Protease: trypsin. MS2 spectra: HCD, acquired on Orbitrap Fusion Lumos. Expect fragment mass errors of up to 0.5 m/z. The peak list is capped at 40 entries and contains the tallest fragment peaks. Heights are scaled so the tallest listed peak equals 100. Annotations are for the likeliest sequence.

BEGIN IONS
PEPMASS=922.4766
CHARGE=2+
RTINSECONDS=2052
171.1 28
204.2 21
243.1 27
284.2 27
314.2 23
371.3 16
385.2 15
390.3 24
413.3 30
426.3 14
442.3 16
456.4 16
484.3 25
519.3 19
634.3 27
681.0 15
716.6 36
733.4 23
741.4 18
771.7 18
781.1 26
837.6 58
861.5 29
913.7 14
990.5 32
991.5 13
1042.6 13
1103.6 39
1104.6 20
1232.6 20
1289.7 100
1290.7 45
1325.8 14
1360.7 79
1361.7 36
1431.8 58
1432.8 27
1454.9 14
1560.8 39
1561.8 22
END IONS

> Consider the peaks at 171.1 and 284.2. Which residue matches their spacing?
Gap: 113.1 | Match: leucine or isoleucine (L/I) | Residue mass: 113.1

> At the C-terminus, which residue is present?
Lysine, K.

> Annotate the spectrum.
171.1 (b2); 204.2 (y2); 284.2 (b3); 385.2 (a4); 390.3 (y3); 413.3 (b4); 456.4 (a5); 484.3 (b5); 519.3 (y4); 634.3 (y5); 681.0 (y12^2); 716.6 (y13^2); 733.4 (y6); 741.4 (b8); 781.1 (y14^2); 837.6 (y15^2); 861.5 (y7); 913.7 (parent-H2O^2); 990.5 (y8); 991.5 (y8 isotope); 1103.6 (y9); 1104.6 (y9 isotope); 1232.6 (y10); 1289.7 (y11); 1290.7 (y11 isotope); 1325.8 (b13); 1360.7 (y12); 1361.7 (y12 isotope); 1431.8 (y13); 1432.8 (y13 isotope); 1454.9 (b14); 1560.8 (y14); 1561.8 (y14 isotope)

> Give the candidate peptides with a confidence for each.
AVIEAAGEIEKVDEWGK (99%)

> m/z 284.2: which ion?
Ion b3 is the peak at m/z 284.2: the first 3 residues (AVI), charge 1+.

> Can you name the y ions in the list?
y2, y3, y4, y5, y6, y7, y8, y9, y10, y11, y12, y13, y14 and y15.

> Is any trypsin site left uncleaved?
n = 1; after K11.

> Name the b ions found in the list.
b2, b3, b4, b5, b8, b13 and b14.